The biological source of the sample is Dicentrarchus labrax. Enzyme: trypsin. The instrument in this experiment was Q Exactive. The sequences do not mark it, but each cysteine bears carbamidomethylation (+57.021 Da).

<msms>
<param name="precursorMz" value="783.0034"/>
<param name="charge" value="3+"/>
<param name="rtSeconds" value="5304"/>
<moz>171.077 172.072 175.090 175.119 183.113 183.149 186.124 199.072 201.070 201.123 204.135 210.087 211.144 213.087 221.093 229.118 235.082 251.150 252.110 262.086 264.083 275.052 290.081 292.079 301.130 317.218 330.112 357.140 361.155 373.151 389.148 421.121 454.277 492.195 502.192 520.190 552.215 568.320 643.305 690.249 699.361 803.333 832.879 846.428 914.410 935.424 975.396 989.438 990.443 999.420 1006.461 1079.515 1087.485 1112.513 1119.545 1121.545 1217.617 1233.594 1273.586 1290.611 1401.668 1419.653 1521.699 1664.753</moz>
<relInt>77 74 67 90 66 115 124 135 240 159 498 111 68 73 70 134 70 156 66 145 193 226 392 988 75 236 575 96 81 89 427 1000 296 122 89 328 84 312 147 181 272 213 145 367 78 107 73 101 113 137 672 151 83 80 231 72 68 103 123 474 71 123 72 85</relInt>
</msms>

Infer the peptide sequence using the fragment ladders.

Precursor record: m/z 783.0034 | charge 3+ | neutral mass 2345.988 Da.

y series (read from the C-terminus; start 19.018, water plus a proton):
y2 204.135: +185.117 = a gap consistent with G + K
y3 317.218: +113.083 = L/I
y4 454.277: +137.059 = H
y5 568.320: +114.043 = N
y6 699.361: +131.041 = M
y7 846.428: +147.067 = F
y8 1006.461: +160.033 = C(+57.02)
y9 1119.545: +113.084 = L/I
y10 1233.594: +114.049 = N
y11 1290.611: +57.017 = G
y12 1419.653: +129.042 = E
y 1664.753: +245.100 = a gap consistent with M + N
Step from the last y ion to MH+: 682.24 = an unassigned stretch

b series read N-terminus first; origin at a proton (1.007):
b2 292.079: +291.072 = a gap consistent with C(+57.02) + M
b3 421.121: +129.042 = E
b4 520.190: +99.069 = V

Across the two ladders, b 520.190 to the complement of y 1664.753: 163.06 = Y

So far the sequence reads [291.072]EVY[245.100]EGNLCFMNHL[185.117], with masses in place of the unread parts. I and L are not distinguished.

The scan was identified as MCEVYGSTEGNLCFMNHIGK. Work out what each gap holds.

Gap 291.072 -> MC[+57.0215] (291.071)
Gap 245.100 -> GST (245.101)
Gap 185.117 -> GK (185.116)
Whole peptide: calculated 2345.990 Da, measured 2345.988.

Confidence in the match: high, 99%
Annotated peaks:
172.072,int GN
186.124,y2-H2O
201.123,int EV-CO
204.135,y2
221.093,int YG
229.118,int EV
251.150,int HI
252.110,int NH
262.086,int CE-CO
264.083,a2
290.081,int CE
292.079,b2
317.218,y3
389.148,int CEV
421.121,b3
454.277,y4
492.195,a4
520.190,b4
552.215,int CEVY
568.320,y5
699.361,y6
832.879,y15 2+
846.428,y7
914.410,y16 2+
989.438,y8-NH3
990.443,y8-NH3 M+1
1006.461,y8
1119.545,y9
1233.594,y10
1273.586,y11-NH3
1290.611,y11
1419.653,y12
1664.753,y15